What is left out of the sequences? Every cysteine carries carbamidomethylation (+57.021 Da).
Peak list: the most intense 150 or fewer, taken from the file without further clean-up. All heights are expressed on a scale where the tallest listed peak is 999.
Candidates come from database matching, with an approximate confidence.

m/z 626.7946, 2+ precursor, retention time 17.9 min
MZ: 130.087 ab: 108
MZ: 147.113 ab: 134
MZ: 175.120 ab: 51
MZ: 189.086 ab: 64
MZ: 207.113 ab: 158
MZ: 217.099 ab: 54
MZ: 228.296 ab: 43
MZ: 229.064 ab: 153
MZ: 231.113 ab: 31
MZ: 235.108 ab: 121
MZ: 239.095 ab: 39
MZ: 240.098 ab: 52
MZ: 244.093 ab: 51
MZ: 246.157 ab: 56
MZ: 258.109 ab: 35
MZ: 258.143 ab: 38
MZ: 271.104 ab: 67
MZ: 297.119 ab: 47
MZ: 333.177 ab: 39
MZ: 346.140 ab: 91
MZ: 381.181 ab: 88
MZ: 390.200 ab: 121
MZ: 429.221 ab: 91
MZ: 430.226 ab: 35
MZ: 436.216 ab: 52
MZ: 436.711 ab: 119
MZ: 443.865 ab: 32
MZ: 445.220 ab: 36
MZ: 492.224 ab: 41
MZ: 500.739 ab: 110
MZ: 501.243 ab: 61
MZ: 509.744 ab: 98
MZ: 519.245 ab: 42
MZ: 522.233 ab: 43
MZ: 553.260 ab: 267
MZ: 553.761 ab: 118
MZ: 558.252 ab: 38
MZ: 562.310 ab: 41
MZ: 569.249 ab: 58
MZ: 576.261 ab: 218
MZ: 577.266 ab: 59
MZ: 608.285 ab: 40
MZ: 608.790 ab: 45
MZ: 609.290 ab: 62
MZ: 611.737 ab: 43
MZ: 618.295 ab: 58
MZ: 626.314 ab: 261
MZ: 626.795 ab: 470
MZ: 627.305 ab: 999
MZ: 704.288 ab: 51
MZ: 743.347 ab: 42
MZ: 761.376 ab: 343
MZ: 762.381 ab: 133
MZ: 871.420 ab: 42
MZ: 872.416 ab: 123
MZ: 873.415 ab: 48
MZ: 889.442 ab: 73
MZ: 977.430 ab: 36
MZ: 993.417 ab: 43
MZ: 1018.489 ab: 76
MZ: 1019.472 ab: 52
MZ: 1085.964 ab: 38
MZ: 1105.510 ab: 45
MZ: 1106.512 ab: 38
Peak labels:
- 130.087: y1-17
- 147.113: y1
- 207.113: a2
- 217.099: b2-18
- 235.108: b2
- 240.098: int(EQ-18)
- 244.093: int(GEG)
- 258.109: int(EQ)
- 258.143: y2-18
- 333.177: y3
- 346.140: b3-18
- 390.200: y4
- 436.216: y9-18^2+
- 436.711: y9-17^2+
- 445.220: y9^2+
- 500.739: y10-18^2+
- 501.243: y10-18^2+ iso1
- 509.744: y10^2+
- 519.245: y5
- 553.260: y11^2+
- 553.761: y11^2+ iso1
- 558.252: y6-18
- 576.261: y6
- 577.266: y6 iso1
- 626.795: precursor^2+
- 761.376: y8
- 762.381: y8 iso1
- 871.420: y9-18
- 872.416: y9-17
- 873.415: y9-17 iso1
- 889.442: y9
- 977.430: b10
- 1018.489: y10
- 1105.510: y11
- 1106.512: y11 iso1
Assignment: FSEQGKGEGGEK
Confidence in the match: near certain
Mods: none
Error: +1.2 ppm
Matched intensity: 57%
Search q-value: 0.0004
Protein: Protein kinase domain-containing protein (101744568, A0A8R2AMK9)
Residues whose order the peaks leave open: G5-K6

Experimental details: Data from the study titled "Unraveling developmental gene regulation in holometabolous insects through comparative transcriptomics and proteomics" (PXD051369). The material is from Bombyx mori. The sample was digested using trypsin. MS2 spectra: HCD, acquired on Orbitrap Exploris 480.